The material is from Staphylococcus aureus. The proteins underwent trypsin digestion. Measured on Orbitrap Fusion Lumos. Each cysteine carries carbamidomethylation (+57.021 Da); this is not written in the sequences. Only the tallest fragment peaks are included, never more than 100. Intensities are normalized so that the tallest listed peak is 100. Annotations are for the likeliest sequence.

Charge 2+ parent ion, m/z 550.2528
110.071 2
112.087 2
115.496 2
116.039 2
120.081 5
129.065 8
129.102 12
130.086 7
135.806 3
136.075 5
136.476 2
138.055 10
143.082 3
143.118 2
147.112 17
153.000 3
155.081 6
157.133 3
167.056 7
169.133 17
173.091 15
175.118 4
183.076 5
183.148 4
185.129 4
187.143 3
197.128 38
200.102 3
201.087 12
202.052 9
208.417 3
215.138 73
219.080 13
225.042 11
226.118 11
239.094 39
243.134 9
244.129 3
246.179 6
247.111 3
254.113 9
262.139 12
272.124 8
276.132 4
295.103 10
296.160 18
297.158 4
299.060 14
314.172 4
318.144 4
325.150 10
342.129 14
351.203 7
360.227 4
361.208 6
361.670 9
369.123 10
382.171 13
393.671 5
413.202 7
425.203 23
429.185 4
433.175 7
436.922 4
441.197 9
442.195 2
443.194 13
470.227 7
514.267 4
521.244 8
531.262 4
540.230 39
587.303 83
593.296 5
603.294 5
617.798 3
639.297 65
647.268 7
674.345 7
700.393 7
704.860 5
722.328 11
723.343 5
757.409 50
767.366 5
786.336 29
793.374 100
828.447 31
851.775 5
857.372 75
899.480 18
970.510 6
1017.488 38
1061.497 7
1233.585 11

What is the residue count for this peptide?
A total of 9 residues.

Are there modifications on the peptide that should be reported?
Yes. Modification entry: oxidation on M4.

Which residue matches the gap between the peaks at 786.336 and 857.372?
Observed difference: 71.036. Matching residue: alanine (A). Residue mass: 71.037.

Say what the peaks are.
{"147.112": "y1", "262.139": "y2", "425.203": "y3", "540.230": "y4", "639.297": "y5", "786.336": "y6", "393.671": "y6(2+)", "857.372": "y7", "429.185": "y7(2+)", "243.134": "b2", "314.172": "b3", "129.102": "y1-H2O", "130.086": "y1-NH3", "244.129": "y2-H2O", "361.670": "y6-CH4SO(2+)", "793.374": "y7-CH4SO", "296.160": "b3-H2O", "443.194": "b4-H2O", "215.138": "a2", "433.175": "int AM[+15.9949]VD", "136.075": "Imm-Y"}

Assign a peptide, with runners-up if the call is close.
EIAM[+15.9949]VDYDK [very strong, 99%]
Likely also present: EAAAGLPEDVK (2+), giving b2 201.087, y2 246.179, b3 272.124, y3 361.208, y5 587.303, y6 700.393, y7 757.409, y8 828.447, y9 899.480